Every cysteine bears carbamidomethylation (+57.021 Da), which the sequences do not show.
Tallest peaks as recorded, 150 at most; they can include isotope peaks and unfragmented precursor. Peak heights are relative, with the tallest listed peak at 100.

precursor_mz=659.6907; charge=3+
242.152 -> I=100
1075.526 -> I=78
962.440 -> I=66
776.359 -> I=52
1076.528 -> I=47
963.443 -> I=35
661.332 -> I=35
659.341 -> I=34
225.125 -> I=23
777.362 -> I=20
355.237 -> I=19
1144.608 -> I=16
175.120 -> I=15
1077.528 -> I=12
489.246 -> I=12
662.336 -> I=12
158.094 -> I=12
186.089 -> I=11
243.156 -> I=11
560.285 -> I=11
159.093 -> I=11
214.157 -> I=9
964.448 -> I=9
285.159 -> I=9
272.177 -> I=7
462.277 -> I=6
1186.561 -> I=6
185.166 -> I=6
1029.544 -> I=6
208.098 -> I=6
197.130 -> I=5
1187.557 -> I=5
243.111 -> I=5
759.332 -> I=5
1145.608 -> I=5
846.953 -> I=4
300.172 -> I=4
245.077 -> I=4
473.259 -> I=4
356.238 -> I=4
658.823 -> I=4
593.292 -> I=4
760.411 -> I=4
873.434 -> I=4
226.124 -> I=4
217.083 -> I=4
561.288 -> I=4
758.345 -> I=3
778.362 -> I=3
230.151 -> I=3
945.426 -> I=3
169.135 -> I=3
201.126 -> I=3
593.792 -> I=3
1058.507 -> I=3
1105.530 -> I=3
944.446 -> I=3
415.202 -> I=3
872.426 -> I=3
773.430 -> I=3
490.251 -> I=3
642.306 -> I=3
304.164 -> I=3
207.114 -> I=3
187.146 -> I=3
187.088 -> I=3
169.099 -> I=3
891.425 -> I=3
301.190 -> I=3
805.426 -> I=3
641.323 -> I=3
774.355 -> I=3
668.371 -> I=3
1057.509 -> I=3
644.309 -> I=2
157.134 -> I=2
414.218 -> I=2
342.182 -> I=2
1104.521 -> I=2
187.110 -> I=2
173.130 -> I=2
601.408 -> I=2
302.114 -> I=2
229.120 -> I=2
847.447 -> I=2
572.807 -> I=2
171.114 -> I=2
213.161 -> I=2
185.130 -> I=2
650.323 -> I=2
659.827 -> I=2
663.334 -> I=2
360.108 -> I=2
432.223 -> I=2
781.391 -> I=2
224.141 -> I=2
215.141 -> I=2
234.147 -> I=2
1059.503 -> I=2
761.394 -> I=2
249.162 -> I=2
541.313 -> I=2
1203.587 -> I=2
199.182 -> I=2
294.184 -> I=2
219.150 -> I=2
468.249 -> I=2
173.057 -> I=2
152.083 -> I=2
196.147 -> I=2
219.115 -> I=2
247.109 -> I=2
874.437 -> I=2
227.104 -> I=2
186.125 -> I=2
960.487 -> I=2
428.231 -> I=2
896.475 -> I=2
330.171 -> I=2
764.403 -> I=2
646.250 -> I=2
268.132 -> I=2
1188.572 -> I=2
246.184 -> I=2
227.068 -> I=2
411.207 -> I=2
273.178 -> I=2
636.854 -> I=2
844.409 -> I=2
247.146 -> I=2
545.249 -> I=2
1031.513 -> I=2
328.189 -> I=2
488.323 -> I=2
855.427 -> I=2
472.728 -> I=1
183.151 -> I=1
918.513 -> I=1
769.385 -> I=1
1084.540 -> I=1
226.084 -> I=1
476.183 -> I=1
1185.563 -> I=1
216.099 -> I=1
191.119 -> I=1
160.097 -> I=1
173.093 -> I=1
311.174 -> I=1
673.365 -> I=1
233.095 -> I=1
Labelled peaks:
y2: 234.147
y4: 468.249
y6: 668.371
y7: 805.426
y8: 918.513
y10: 1144.608
y10++: 572.807
y11++: 636.854
y14++: 773.430
y15++: 846.953
b2: 186.089
b3: 285.159
b4: 432.223
y9-H2O: 1029.544
b3-NH3: 268.132
b4-H2O: 414.218
b4-NH3: 415.202
a2: 158.094
y10 13C: 1145.608
Potential peptides:
* NAVFATTKPEIHSLSFSK (85%)
Modified residues: none | Elemental formula: C90H141N23O27 | Precursor mass error: +6.8 ppm | Intensity explained: 9% | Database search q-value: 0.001 | Peptide ends: one end was not made by the enzyme

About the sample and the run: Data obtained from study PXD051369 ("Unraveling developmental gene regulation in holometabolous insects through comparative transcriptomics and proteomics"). Species of origin: Bombyx mori. Recorded for this sample: material: whole animal; time: egg, freshly laid (white); stage: egg. Cleaved with trypsin. How were the spectra acquired? On Orbitrap Exploris 480, using HCD.